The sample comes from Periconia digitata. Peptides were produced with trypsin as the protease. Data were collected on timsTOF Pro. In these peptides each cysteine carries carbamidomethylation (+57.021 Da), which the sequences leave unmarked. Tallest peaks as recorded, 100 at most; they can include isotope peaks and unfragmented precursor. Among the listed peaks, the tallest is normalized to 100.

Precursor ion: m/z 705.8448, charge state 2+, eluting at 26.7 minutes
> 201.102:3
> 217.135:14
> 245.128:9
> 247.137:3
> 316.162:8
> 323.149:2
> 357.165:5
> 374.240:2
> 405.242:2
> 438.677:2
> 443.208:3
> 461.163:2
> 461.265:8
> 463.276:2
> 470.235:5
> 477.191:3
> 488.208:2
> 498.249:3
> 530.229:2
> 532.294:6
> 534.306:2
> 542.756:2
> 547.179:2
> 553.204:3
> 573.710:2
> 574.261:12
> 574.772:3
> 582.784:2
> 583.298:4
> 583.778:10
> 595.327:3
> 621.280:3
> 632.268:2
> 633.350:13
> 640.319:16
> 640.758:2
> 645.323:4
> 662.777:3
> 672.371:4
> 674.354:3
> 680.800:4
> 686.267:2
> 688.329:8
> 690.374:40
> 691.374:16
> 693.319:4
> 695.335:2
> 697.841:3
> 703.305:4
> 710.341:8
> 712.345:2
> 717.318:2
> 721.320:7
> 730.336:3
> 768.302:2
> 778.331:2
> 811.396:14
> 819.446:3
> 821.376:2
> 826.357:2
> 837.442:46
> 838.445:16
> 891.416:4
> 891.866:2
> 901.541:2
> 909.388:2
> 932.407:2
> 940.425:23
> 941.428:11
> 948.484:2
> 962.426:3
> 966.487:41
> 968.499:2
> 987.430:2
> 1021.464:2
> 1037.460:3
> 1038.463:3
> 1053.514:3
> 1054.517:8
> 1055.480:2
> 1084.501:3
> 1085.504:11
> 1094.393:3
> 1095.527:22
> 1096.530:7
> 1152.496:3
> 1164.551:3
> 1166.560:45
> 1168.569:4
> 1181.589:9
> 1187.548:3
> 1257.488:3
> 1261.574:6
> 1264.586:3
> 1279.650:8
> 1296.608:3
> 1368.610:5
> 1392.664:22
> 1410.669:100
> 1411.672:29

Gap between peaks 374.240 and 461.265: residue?
The difference is 87.025, which corresponds to serine (S), residue mass 87.032.

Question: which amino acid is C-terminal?
Lysine, K.

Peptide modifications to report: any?
The answer is no.

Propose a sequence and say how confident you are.
MLAEEFGTASNIK 99%

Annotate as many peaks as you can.
374.240 = y3, 461.265 = y4, 633.350 = y6, 690.374 = y7, 837.442 = y8, 966.487 = y9, 1095.527 = y10, 1166.560 = y11, 583.778 = y11++, 1279.650 = y12, 640.319 = y12++, 245.128 = b2, 316.162 = b3, 574.261 = b5, 721.320 = b6, 778.331 = b7, 1037.460 = b10, 1264.586 = b12, 672.371 = y7-H2O, 819.446 = y8-H2O, 948.484 = y9-H2O, 574.772 = y11-H2O++, 703.305 = b6-H2O, 932.407 = b9-H2O, 217.135 = a2, 693.319 = a6, 443.208 = LAEE internal, 691.374 = y7 13C, 838.445 = y8 13C, 1038.463 = b10 13C, 1096.530 = y10 13C

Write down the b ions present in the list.
b2, b3, b5, b6, b7, b10 and b12.

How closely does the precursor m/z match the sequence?
The theoretical m/z is 705.8503, which gives an error of -7.8 ppm.